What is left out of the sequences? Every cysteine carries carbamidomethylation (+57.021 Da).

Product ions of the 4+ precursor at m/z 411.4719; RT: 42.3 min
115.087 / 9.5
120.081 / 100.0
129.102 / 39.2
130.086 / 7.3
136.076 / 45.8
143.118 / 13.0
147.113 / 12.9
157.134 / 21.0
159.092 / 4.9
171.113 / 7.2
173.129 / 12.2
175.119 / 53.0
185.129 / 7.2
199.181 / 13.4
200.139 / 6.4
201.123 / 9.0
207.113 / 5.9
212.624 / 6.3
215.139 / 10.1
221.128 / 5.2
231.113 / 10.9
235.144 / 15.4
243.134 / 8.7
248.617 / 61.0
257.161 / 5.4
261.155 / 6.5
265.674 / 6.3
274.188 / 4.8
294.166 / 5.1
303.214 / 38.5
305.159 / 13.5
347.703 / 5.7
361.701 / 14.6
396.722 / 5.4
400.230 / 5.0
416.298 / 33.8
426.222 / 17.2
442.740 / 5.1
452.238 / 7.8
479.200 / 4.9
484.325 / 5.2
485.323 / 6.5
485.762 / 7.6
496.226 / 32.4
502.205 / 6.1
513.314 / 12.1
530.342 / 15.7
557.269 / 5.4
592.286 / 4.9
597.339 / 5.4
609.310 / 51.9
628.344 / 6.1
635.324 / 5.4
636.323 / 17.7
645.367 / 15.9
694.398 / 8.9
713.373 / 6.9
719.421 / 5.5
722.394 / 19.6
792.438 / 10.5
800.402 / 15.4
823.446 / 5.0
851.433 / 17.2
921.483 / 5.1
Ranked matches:
1) HRSDLIEFDNLKR	99%
Molecular formula: C71H115N23O22
Calculated mass: 1641.8587 Da
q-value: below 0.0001
Order not fixed by the main ion series: H1-R2, S3-D4
Marked peaks:
120.081  imm. F
175.119  y1
200.139  y3-NH3++
215.139  int(IE-CO)
243.134  int(IE)
248.617  b4++
257.161  y4-NH3++
265.674  y4++
294.166  b2
303.214  y2
305.159  b5++
361.701  b6++
396.722  y6++
416.298  y3
426.222  b7++
452.238  y7-H2O++
479.200  b4-NH3
496.226  b4
513.314  y4-NH3
530.342  y4
557.269  b9++
592.286  b5-NH3
609.310  b5
628.344  y5-NH3
645.367  y5
694.398  a6
722.394  b6
792.438  y6
823.446  a7
851.433  b7
921.483  y7

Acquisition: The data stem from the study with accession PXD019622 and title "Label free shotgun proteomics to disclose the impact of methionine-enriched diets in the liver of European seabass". The sample derives from Dicentrarchus labrax. Sample conditions: material: liver; time: 85 days of feeding. For digestion, trypsin was used. Data acquired on Q Exactive.